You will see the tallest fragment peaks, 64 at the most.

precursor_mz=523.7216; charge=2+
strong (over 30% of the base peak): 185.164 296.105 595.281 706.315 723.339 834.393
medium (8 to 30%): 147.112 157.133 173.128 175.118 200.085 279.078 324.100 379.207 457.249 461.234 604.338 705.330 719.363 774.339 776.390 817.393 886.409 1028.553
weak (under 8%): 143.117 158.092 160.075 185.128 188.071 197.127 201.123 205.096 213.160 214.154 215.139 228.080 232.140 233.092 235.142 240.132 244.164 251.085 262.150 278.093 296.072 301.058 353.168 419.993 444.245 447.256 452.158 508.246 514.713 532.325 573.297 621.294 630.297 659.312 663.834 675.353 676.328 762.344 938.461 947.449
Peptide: C(cam)YQSEFGR (0.99)
Calculated monoisotopic mass: 1045.4287 Da; Precursor mass error: -0.1 ppm; Matched intensity: 50%; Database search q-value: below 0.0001; Source protein: Annexin A7 (ANXA7, P20073); Location: 298-305; Species: Homo sapiens; Precursor neutral mass: 1045.429 Da; Residues the ladder does not order: none
Ion assignments:
- y_1, 175.118
- y_2, 232.140
- y_3, 379.207
- y_4, 508.246
- y_5, 595.281
- y_6, 723.339
- y_7, 886.409
- b_2, 324.100
- b_3, 452.158
- y_1-NH3, 158.092
- y_6-H2O, 705.330
- y_6-NH3, 706.315
- y_6-H2O²⁺, 353.168
- a_2, 296.105
- prec-H2O²⁺, 514.713
- FG internal, 205.096

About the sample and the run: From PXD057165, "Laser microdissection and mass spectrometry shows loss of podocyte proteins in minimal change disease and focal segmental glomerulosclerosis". The biological source of the sample is Homo sapiens. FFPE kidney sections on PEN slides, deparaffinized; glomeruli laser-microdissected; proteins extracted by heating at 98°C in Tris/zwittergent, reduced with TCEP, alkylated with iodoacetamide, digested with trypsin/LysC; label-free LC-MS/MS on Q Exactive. Recorded for this sample: material: kidney glomeruli (laser-microdissected, FFPE biopsy); clinical group: control (time zero kidney transplant). Cleaved with trypsin. The instrument in this experiment was Q Exactive.